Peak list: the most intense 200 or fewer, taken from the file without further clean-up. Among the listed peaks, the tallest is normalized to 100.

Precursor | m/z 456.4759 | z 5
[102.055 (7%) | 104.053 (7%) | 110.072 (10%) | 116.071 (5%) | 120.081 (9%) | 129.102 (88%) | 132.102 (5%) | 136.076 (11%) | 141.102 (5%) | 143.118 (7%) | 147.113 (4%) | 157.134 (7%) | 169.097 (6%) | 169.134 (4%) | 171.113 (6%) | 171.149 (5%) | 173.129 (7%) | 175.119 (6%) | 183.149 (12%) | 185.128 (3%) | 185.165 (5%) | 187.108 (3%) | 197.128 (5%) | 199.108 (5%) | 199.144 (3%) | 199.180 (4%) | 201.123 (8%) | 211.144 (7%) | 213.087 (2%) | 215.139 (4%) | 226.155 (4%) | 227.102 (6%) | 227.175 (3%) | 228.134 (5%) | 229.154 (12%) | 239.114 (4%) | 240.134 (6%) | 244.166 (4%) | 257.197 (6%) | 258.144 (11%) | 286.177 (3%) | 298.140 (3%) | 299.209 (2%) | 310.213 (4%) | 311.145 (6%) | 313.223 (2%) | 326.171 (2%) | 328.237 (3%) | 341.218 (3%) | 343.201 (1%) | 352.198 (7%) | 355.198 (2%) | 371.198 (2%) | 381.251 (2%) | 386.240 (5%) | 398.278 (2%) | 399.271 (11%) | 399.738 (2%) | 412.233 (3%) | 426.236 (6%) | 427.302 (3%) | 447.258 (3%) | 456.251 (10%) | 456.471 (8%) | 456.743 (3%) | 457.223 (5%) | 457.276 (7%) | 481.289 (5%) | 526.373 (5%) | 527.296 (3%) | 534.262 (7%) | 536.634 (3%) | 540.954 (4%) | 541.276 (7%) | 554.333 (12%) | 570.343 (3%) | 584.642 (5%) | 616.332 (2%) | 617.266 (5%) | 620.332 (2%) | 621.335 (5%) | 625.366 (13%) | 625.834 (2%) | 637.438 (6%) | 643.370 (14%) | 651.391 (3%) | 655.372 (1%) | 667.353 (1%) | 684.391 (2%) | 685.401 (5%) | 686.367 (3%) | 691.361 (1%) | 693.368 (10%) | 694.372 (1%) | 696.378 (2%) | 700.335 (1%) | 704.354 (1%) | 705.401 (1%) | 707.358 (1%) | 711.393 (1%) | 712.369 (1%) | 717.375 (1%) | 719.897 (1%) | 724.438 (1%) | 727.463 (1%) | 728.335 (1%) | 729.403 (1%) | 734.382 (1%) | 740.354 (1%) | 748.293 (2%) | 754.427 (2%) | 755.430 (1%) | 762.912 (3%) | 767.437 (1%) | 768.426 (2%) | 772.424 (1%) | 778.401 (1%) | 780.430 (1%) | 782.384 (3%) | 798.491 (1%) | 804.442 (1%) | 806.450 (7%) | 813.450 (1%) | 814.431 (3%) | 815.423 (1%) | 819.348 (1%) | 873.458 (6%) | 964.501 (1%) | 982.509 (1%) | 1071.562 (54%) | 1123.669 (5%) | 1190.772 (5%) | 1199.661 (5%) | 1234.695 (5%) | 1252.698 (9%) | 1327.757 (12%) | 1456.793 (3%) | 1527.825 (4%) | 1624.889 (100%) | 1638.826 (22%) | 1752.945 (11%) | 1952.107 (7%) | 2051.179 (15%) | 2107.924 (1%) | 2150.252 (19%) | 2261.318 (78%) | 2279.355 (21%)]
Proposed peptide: KVVAKKPAEKKPTTEEKKPAA, probability 99%
PTMs: none; Theoretical neutral mass: 2277.3420 Da; Matched intensity: 35%; Bonds covered: 16 of 20; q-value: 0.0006; Organism: Mus musculus; Neutral mass: 2277.343 Da; Stretches of unproven order: P12-T13, E16-K17, P19-A21
Assigned peaks: y3 +PAA = 258.144 | y4 +K = 386.240 | y6 +EK = 643.370 | y7 +E = 772.424 | y8 +T = 873.458 | y10 +PT = 1071.562 | y11 +K = 1199.661 | y12 +K = 1327.757 | y13 +E = 1456.793 | y14 +A = 1527.825 | y15 +P = 1624.889 | y18 +AKK = 1952.107 | y19 +V = 2051.179 | y19³⁺ = 684.391 | y20 +V = 2150.252 | b4 = 398.278 | b5 +K = 526.373 | y3-H2O = 240.134 | y6-H2O = 625.366 | y12-H2O²⁺ = 655.372 | y13-H2O²⁺ = 719.897 | y15-NH3²⁺ = 804.442 | b2-NH3 = 211.144 | b3-NH3 = 310.213 | b4-NH3 = 381.251 | b6-NH3 = 637.438 | b11-NH3 = 1190.772 | prec⁵⁺ = 456.471 | prec⁴⁺ = 570.343 | PAE internal = 298.140 | VAK internal = 299.209 | KPAE internal = 426.236 | VAKK internal = 427.302 | AEKK internal = 457.276 | imm. E = 102.055

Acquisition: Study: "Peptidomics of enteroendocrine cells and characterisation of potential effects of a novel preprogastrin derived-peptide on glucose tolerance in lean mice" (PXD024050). The origin of the sample is Mus musculus. Peptidomics of mouse enteroendocrine cells (FACS-purified NeuroD1/YFP-positive cells), gastrointestinal tissue and primary intestinal culture supernatants to identify novel gut-derived peptides. Designs include regional comparison along the gut, basal versus forskolin/IBMX/glucose-stimulated secretion, and lean versus high fat diet-fed mice. Selected candidate peptides were then tested in vivo for effects on glucose tolerance. No protease was added before measurement. Note that the instrument was Q Exactive.